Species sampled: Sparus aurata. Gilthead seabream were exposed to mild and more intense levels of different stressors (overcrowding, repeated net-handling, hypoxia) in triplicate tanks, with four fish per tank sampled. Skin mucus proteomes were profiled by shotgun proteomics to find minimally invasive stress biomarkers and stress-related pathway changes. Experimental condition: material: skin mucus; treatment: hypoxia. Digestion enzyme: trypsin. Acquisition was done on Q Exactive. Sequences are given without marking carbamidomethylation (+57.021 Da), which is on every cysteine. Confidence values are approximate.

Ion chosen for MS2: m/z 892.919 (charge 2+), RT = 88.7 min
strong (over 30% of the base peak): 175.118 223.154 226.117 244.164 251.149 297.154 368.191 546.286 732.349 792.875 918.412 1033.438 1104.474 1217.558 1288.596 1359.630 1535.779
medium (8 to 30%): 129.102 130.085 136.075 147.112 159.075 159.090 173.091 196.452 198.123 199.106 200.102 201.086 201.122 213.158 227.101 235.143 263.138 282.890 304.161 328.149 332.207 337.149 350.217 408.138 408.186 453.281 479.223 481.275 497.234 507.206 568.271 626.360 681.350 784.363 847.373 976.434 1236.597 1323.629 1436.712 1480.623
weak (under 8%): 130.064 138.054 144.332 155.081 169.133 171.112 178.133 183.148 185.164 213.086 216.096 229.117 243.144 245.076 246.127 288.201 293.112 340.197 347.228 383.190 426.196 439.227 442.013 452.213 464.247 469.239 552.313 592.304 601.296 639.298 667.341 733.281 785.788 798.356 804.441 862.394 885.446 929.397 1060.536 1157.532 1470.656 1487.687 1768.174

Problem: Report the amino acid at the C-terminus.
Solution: Residue: arginine (R).

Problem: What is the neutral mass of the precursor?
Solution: Neutral mass: 1783.823 Da; formula: (m/z − 1.00728) × 2.

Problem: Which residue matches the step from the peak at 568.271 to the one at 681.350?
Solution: The step is 113.079; leucine or isoleucine (L/I) has residue mass 113.084 and matches it.

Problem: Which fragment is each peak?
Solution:
175.118 y1+
304.161 y2+
546.286 y4+
732.349 y6+
847.373 y7+
918.412 y8+
1033.438 y9+
1104.474 y10+
1217.558 y11+
1288.596 y12+
1359.630 y13+
1487.687 y14+
792.875 y15++
201.086 b2+
426.196 b4+
497.234 b5+
568.271 b6+
681.350 b7+
1470.656 y14-NH3+
784.363 y15-NH3++
408.186 b4-H2O+
479.223 b5-H2O+
173.091 a2+
469.239 a5+
297.154 internal PQA
368.191 internal PQAA
481.275 internal PQAAL
552.313 internal PQAALA

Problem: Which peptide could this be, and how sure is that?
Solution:
  AEPQAALADADADLEER | secure

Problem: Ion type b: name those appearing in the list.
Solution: b2, b4, b5, b6 and b7.

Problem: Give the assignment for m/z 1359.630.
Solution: The peak at m/z 1359.630 is y13+: the last 13 residues (AALADADADLEER), charge 1+.

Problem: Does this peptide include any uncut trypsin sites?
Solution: No.